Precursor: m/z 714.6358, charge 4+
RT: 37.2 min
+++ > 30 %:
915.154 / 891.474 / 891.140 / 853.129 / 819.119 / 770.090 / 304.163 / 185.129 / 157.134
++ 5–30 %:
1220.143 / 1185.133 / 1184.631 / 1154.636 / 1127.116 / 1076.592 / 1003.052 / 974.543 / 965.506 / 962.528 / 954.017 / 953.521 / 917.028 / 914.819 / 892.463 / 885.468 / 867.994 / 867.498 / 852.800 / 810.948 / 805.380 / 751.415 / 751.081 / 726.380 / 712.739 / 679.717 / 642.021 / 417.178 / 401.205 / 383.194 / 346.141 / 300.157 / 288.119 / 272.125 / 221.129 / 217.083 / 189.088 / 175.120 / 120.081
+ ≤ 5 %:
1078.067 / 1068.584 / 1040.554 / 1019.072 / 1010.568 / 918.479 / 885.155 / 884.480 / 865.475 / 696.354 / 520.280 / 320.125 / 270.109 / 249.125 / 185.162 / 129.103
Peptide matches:
- IADTFGDVLPIGVIYRNERPPLDER: 99%
PTMs: none | Formula: C128H203N35O39 | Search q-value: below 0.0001 | Protein match: Pyruvate ferredoxin oxidoreductase, beta subunit (porB, Q72BR4) | Position in protein: 233-257 | Precursor neutral mass: 2854.514 Da | Order not shown by the fragments: P10-R19, P20-D23
Ions assigned: 120.081 imm. F, 157.134 a2, 175.120 y1, 185.129 b2, 189.088 int DT-CO, 217.083 int DT, 221.129 int TF-CO, 249.125 int TF, 270.109 int ADT-H2O, 272.125 int GDV, 288.119 int ADT, 300.157 b3, 304.163 y2, 320.125 int FGD, 383.194 b4-H2O, 401.205 b4, 642.021 y16+++, 679.717 y17+++, 712.739 y18+++, 726.380 y6, 751.081 y19+++, 751.415 y19+++ isotope, 770.090 y20+++, 819.119 y21+++, 852.800 y22+++, 853.129 y22+++ isotope, 891.140 y23+++, 891.474 y23+++ isotope, 914.819 y24+++, 915.154 y24+++ isotope, 953.521 y16-H2O++, 954.017 y16-NH3++, 962.528 y16++, 1019.072 y17++, 1154.636 y20++

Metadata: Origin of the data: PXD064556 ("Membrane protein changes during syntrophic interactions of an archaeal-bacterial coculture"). Species listed for the study: Nitratidesulfovibrio vulgaris str. Hildenborough and Methanococcus maripaludis S2. Sample conditions: material: whole cells; medium: CCMA medium, anaerobic, 37 °C; time: stationary phase. The peptides result from digestion with trypsin. Measured on Orbitrap Exploris 480 (HCD).